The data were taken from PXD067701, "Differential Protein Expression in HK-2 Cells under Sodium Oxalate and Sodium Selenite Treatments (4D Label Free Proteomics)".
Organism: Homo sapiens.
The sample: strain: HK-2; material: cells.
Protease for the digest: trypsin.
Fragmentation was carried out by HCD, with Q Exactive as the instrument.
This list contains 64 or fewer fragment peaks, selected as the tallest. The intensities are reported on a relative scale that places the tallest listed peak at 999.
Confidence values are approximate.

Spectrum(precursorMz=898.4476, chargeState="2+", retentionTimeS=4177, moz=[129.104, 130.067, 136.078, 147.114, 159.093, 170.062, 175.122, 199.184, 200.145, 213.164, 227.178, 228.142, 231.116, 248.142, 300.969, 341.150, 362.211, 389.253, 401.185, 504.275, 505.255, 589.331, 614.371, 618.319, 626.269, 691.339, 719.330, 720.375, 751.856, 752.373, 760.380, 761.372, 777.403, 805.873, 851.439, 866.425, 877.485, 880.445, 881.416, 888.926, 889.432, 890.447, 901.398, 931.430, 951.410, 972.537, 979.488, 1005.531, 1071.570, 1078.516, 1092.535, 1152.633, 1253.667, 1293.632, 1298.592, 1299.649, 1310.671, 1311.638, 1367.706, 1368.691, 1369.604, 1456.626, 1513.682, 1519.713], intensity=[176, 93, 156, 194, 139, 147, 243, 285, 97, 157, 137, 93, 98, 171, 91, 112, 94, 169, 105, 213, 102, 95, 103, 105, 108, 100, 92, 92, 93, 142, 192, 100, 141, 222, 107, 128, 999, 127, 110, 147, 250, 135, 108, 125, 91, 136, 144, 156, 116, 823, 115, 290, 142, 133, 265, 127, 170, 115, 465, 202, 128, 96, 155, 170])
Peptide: ADGGGAGGTFQPYLDTLR [90%]
Mods: none
Chemical formula: C78H118N22O27
Monoisotopic mass: 1794.8537 Da
Intensity explained: 34%
Bonds covered: 9 of 17
Protein: Signal recognition particle receptor subunit beta (SRPRB, Q9Y5M8)
Cleavage: one end was not made by the enzyme
Assigned peaks: 136.078 (imm. Y), 175.122 (y1), 389.253 (y3), 504.275 (y4), 618.319 (y10-H2O++), 626.269 (b9-H2O), 877.485 (y7), 889.432 (prec-H2O++), 901.398 (b11-H2O), 1005.531 (y8), 1152.633 (y9), 1253.667 (y10), 1293.632 (y11-NH3), 1310.671 (y11), 1367.706 (y12)